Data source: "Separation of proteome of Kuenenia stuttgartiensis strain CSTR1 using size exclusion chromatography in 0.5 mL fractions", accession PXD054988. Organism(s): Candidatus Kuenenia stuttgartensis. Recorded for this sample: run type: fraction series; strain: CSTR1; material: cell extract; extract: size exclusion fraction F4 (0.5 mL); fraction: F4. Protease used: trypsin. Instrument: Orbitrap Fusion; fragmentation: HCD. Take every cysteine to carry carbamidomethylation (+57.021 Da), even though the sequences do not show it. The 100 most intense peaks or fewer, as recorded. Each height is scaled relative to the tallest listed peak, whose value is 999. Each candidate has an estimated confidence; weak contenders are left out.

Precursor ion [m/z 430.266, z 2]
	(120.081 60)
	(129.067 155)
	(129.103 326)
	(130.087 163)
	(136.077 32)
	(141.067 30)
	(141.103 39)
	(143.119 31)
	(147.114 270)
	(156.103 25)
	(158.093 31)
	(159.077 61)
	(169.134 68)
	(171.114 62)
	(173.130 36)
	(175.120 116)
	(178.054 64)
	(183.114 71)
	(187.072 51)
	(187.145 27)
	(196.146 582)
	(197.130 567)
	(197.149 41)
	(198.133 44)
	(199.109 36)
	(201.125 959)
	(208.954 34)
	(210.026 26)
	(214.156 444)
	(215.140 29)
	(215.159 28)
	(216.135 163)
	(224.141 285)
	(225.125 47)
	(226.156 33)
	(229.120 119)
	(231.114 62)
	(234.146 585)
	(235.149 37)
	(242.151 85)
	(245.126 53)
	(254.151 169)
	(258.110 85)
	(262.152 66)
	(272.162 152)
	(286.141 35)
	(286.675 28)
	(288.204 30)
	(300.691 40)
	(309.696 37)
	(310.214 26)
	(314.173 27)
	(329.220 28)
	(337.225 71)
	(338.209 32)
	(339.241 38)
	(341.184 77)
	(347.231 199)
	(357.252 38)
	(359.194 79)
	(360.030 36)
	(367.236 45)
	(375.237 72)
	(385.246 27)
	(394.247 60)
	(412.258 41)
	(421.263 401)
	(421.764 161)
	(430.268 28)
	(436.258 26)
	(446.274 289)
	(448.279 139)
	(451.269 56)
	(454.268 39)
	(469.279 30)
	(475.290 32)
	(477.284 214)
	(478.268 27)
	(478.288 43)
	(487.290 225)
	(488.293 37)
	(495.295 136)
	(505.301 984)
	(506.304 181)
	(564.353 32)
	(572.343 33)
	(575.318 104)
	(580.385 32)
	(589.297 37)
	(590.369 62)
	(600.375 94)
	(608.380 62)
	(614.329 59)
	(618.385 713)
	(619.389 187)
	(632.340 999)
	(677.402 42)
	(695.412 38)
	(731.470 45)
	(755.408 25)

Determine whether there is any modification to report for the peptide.
No.

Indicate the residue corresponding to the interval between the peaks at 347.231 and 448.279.
The match is threonine (T): gap 101.048, residue mass 101.048.

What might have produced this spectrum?
QIIGTLSK (firm, 99%)

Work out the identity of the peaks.
129.103 = y1-18 | 130.087 = y1-17 | 141.067 = GT-18 internal | 143.119 = IG-28 internal | 147.114 = y1 | 159.077 = GT internal | 171.114 = IG internal | 173.130 = LS-28 internal | 183.114 = LS-18 internal | 187.145 = TL-28 internal | 197.130 = TL-18 internal | 198.133 = TL-18 internal isotope | 201.125 = LS internal | 214.156 = a2 | 215.140 = TL internal | 215.159 = a2 isotope | 216.135 = y2-18 | 224.141 = b2-18 | 225.125 = b2-17 | 234.146 = y2 | 235.149 = y2 isotope | 242.151 = b2 | 254.151 = IGT-18 internal | 272.162 = IGT internal | 300.691 = y6-18^2+ | 309.696 = y6^2+ | 329.220 = y3-18 | 337.225 = b3-18 | 338.209 = b3-17 | 347.231 = y3 | 359.194 = GTLS internal | 385.246 = IIGT internal | 394.247 = b4-18 | 412.258 = b4 | 421.263 = parent-18^2+ | 421.764 = parent-18^2+ isotope | 430.268 = parent^2+ | 448.279 = y4 | 487.290 = y5-18 | 488.293 = y5-18 isotope | 495.295 = b5-18 | 505.301 = y5 | 506.304 = y5 isotope | 600.375 = y6-18 | 608.380 = b6-18 | 618.385 = y6 | 619.389 = y6 isotope | 695.412 = b7-18 | 731.470 = y7

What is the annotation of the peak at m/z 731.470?
m/z 731.470 is identified as y7, representing the last 7 residues (IIGTLSK), charge 1+.